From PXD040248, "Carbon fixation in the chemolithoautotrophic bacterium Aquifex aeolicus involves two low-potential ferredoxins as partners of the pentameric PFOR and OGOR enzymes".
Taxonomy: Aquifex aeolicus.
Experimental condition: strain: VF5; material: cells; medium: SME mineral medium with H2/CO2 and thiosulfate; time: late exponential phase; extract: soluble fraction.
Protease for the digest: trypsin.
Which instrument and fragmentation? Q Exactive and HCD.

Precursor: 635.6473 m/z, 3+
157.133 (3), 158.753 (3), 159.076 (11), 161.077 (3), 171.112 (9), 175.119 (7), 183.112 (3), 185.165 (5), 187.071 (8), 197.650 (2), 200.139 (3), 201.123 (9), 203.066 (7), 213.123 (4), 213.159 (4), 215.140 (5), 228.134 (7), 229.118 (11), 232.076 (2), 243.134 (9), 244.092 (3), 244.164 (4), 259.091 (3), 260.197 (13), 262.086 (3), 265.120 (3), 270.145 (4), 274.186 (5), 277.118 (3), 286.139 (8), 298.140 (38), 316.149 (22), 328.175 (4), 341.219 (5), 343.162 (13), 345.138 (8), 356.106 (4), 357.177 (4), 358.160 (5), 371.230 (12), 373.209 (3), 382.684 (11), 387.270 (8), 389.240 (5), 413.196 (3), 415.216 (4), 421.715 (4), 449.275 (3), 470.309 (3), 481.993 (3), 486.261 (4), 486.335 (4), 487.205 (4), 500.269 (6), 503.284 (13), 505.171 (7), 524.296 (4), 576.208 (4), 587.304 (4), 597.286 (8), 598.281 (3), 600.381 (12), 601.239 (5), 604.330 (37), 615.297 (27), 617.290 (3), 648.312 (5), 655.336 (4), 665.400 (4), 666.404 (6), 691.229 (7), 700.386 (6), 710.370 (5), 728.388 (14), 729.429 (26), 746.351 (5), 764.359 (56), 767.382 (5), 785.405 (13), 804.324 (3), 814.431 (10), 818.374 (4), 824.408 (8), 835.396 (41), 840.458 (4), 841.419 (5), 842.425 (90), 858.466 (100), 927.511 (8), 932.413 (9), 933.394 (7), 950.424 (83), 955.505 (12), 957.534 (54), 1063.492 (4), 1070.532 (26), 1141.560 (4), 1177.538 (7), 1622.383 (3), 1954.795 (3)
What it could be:
* KIEEDLGGLDAC[Carbamidomethyl]TNELK, almost certain
Chemical formula: C79H133N21O31S
Calculated mass: 1903.9197 Da
Mass error: +0.2 ppm
Bond coverage: 13 of 16
Protein: Superoxide dismutase [Fe] (sodB, O67470)
Location: 104-120
Order not fixed by the main ion series: K1-E3, L16-K17
Peak assignments: 159.076 DA-CO internal, 171.112 LG internal, 187.071 DA internal, 215.140 IE-CO internal, 228.134 LGG internal, 232.076 AC[Carbamidomethyl] internal, 243.134 IE internal, 244.092 NE internal, 259.091 EE internal, 260.197 y2, 262.086 C[Carbamidomethyl]T internal, 286.139 DLG internal, 343.162 DLGG internal, 345.138 TNE internal, 357.177 NEL internal, 371.230 b3, 382.684 y6++, 389.240 y3, 413.196 b8-NH3++, 421.715 b8++, 486.261 y4-NH3, 487.205 IEED internal, 500.269 b4, 503.284 y4, 505.171 C[Carbamidomethyl]TNE internal, 587.304 y5-NH3, 597.286 b5-H2O, 598.281 b5-NH3, 604.330 y5, 615.297 b5, 700.386 a6, 710.370 b6-H2O, 728.388 b6, 746.351 y6-H2O, 764.359 y6, 767.382 b7-H2O, 785.405 b7, 818.374 y7-NH3, 824.408 b8-H2O, 835.396 y7, 842.425 b8, 927.511 a9, 932.413 y8-H2O, 933.394 y8-NH3, 950.424 y8, 955.505 b9, 1063.492 y9, 1070.532 b10, 1141.560 b11, 1177.538 y11
Likely co-fragmented peptide: VEEFVPINPPK, 2+, precursor 634.85. Ions: 229.118 b2, 244.164 y2, 341.219 y3, 358.160 b3, 665.400 y6, 814.431 b7